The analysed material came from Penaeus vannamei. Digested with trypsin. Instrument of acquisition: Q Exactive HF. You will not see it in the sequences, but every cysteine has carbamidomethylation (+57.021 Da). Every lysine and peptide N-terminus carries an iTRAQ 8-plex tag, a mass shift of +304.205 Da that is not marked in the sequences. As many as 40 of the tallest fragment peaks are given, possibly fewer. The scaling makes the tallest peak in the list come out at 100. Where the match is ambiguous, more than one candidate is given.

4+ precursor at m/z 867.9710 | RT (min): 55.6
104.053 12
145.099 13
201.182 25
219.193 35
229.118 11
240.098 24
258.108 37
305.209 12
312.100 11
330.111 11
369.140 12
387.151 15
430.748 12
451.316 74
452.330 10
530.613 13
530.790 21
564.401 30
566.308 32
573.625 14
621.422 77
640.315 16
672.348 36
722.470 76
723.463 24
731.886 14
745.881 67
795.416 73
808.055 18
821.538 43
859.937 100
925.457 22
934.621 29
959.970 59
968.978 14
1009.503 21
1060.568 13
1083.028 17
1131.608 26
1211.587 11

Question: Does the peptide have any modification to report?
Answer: No, nothing to report.

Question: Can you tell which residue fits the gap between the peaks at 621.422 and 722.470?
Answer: Between the peaks lies a gap of 101.048, matching threonine (T), for which the residue mass is 101.048.

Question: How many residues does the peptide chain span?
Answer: Length: 26 residues.

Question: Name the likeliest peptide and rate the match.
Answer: FSAIHAEAPDFVEMSVEQEILVTGIK
Match probability: 0.99

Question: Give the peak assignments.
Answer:
m/z 104.05: immonium M
m/z 229.12: int. VE
m/z 240.10: int. EQ-18
m/z 258.11: int. EQ
m/z 305.21: intact tag
m/z 369.14: int. EQE-18
m/z 387.15: int. EQE
m/z 430.75: b5^2+
m/z 451.32: y1
m/z 530.79: b7^2+
m/z 564.40: y2
m/z 566.31: b8^2+
m/z 621.42: y3
m/z 672.35: b10^2+
m/z 722.47: y4
m/z 745.88: b11^2+
m/z 795.42: b12^2+
m/z 821.54: y5
m/z 859.94: b13^2+
m/z 925.46: b14^2+
m/z 934.62: y6
m/z 959.97: b15-18^2+
m/z 968.98: b15^2+
m/z 1009.50: b16-18^2+
m/z 1060.57: b7
m/z 1083.03: b17^2+
m/z 1131.61: b8
m/z 1211.59: b19^2+

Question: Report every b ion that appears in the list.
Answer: b5, b7, b8, b10, b11, b12, b13, b14, b15, b17 and b19.

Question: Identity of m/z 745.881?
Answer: m/z 745.881 is due to b11^2+, that is, the first 11 residues (FSAIHAEAPDF), charge 2+.